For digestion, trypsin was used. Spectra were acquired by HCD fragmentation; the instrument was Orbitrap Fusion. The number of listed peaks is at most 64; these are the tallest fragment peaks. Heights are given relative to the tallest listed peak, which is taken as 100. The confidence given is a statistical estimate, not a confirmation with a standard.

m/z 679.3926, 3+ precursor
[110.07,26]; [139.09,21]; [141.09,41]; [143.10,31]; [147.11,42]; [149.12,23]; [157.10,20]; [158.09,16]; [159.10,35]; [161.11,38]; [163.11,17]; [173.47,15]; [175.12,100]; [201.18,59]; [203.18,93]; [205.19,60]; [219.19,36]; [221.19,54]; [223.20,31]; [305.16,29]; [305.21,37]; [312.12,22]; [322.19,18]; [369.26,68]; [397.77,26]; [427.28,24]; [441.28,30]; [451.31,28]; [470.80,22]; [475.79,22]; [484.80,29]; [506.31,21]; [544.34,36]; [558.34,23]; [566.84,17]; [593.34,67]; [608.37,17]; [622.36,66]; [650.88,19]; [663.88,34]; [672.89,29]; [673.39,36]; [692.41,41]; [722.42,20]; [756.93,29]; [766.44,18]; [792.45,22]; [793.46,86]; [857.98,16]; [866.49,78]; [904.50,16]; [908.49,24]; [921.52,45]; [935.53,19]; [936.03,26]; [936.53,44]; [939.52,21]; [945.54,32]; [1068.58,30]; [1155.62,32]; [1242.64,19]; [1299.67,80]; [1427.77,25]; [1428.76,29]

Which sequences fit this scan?
(+304.21)-K(+304.21)GSSFQTVSALFR
How sure: confident, 99%

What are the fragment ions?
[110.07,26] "none"; [139.09,21] "none"; [141.09,41] "none"; [143.10,31] "none"; [147.11,42] "none"; [149.12,23] "none"; [157.10,20] "none"; [158.09,16] "y1-NH3"; [159.10,35] "none"; [161.11,38] "none"; [163.11,17] "none"; [173.47,15] "none"; [175.12,100] "y1"; [201.18,59] "none"; [203.18,93] "none"; [205.19,60] "none"; [219.19,36] "none"; [221.19,54] "none"; [223.20,31] "none"; [305.16,29] "y2-NH3"; [305.21,37] "none"; [312.12,22] "none"; [322.19,18] "y2"; [369.26,68] "b1++"; [397.77,26] "b2++"; [427.28,24] "none"; [441.28,30] "b3++"; [451.31,28] "none"; [470.80,22] "none"; [475.79,22] "b4-H2O++"; [484.80,29] "b4++"; [506.31,21] "y4"; [544.34,36] "none"; [558.34,23] "b5++"; [566.84,17] "none"; [593.34,67] "y5"; [608.37,17] "none"; [622.36,66] "b6++"; [650.88,19] "none"; [663.88,34] "b7-H2O++"; [672.89,29] "b7++"; [673.39,36] "precursor-H2O+++"; [692.41,41] "y6"; [722.42,20] "b8++"; [756.93,29] "b9-H2O++"; [766.44,18] "none"; [792.45,22] "b10-H2O++"; [793.46,86] "y7"; [857.98,16] "none"; [866.49,78] "none"; [904.50,16] "y8-NH3"; [908.49,24] "none"; [921.52,45] "y8"; [935.53,19] "none"; [936.03,26] "none"; [936.53,44] "none"; [939.52,21] "none"; [945.54,32] "none"; [1068.58,30] "y9"; [1155.62,32] "y10"; [1242.64,19] "y11"; [1299.67,80] "y12"; [1427.77,25] "none"; [1428.76,29] "none"

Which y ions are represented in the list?
y1, y2, y4, y5, y6, y7, y8, y9, y10, y11 and y12.

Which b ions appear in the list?
b1, b2, b3, b4, b5, b6, b7 and b8.

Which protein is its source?
Myosin-2 (MYH2, Q9TV63), residues 644 to 656; number of other genes with the same peptide: 7.

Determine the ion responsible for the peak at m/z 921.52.
That's y8 at m/z 921.52, in other words the last 8 residues (QTVSALFR), charge 1+.